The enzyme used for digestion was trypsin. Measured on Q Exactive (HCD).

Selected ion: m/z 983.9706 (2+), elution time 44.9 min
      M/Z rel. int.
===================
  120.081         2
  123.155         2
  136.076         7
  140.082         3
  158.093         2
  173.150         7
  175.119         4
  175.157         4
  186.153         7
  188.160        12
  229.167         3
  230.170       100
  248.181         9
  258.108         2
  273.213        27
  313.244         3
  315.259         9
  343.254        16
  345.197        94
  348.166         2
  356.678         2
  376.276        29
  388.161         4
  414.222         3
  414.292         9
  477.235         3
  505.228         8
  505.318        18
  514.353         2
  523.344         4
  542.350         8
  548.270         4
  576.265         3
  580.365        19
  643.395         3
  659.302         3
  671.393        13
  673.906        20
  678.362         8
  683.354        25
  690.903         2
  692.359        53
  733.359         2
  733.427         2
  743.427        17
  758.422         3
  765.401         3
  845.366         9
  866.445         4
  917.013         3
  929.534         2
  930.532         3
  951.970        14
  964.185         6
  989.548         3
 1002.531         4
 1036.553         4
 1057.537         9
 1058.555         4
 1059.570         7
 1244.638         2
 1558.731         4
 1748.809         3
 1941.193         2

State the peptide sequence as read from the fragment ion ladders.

The precursor m/z of 983.9706 at charge 2+ translates to a neutral mass of 1965.927 Da.

y series from the C-terminal end, starting value H2O + H+ (19.018):
y1 376.276: +357.258 = K(+229.16)
y2 523.344: +147.068 = F
y3 580.365: +57.021 = G
y4 743.427: +163.062 = Y
y6 929.534: +186.107 = a mass that would fit S + V
y? 1244.638: +315.104 = a mass that would fit E + W
From the end of the y ladder to the whole peptide (MH+): 722.30 = a stretch that the mass alone does not identify

Beginning at a proton (1.007), read the b ions from the N-terminus:
b1 345.197: +344.190 = possibly D, after taking off the terminal +229.16
b2 505.228: +160.031 = C(+57.02)
b3 576.265: +71.037 = A

Across the two ladders, b 576.265 to the complement of y 1244.638: 147.04 = M(+15.99)

These steps get as far as <gap 344.190>C[Carbamidomethyl]AM[Oxidation]<gap 315.104><gap 186.107>YGFK[TMT6plex], leaving the gaps open.

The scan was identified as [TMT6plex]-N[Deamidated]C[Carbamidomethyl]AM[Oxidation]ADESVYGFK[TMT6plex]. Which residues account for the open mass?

- [TMT6plex]-N[Deamidated]: calculated 344.190, observed 344.190
- ADE: calculated 315.107, observed 315.104
- SV: calculated 186.100, observed 186.107
Whole peptide: calculated 1965.922 Da, measured 1965.927.

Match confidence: very strong
Ion assignments: {"230.170": "tag ion", "345.197": "b1", "376.276": "y1", "580.365": "y3", "743.427": "y4", "951.970": "precursor-CH4SO++", "845.366": "b6-CH4SO", "505.228": "b2", "136.076": "Y immonium", "523.344": "y2", "548.270": "a3", "1558.731": "y12-CH4SO", "576.265": "b3", "477.235": "a2", "659.302": "b4-CH4SO", "929.534": "y6", "1244.638": "y9", "120.081": "F immonium"}